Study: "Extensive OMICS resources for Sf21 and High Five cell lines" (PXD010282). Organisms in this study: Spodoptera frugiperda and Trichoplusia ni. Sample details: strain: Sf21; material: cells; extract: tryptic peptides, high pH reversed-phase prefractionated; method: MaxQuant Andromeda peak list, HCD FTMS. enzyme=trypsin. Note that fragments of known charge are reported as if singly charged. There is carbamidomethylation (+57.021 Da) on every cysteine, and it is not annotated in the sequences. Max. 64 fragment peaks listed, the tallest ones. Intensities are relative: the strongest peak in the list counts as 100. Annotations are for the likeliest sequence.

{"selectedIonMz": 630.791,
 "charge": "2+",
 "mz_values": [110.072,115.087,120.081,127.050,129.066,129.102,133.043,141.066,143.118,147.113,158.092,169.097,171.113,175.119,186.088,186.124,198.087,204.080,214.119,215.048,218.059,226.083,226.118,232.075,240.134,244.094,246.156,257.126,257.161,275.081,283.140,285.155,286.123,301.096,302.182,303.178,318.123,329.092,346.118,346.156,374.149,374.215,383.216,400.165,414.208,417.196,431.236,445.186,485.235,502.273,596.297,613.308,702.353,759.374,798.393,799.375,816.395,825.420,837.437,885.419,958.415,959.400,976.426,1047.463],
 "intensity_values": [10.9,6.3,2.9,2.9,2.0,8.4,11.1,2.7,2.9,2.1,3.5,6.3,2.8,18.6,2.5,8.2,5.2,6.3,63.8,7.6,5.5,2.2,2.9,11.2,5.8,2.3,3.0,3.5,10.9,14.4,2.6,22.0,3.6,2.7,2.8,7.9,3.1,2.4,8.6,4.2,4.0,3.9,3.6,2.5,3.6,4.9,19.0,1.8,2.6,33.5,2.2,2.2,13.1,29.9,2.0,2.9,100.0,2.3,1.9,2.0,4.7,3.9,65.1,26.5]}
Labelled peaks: y1 +R (175.119), y2 +A (246.156), y3 +G (303.178), y4 +A (374.215), y5 +G (431.236), y6 +A (502.273), y8 +AE (702.353), y9 +G (759.374), y10 +G (816.395), y11 +C (976.426), y12 +A (1047.463), b3 +GGV (214.119), b4 +A (285.155), b5 +C (445.186), y1-NH3 (158.092), y5-NH3 (414.208), y7-H2O (613.308), y10-H2O (798.393), y10-NH3 (799.375), y11-NH3 (959.400), a3 (186.124), a4 (257.161), int GA (129.066), int VA-CO (143.118), int VA (171.113), int GGA (186.088), int AC-CO (204.080), int CG (218.059), int AC (232.075), int AGAG (257.126), int CGG (275.081), int ACGG (346.118), imm C(cam) (133.043)
Best candidate: GGVACGGAEAGAGAR
Probability: 99%
Modified residues: only the fixed ones
Calculated monoisotopic mass: 1259.5677 Da
Explained intensity: 81%
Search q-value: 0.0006
Precursor neutral mass: 1259.567 Da
Stretches of unproven order: G1-V3, A8-E9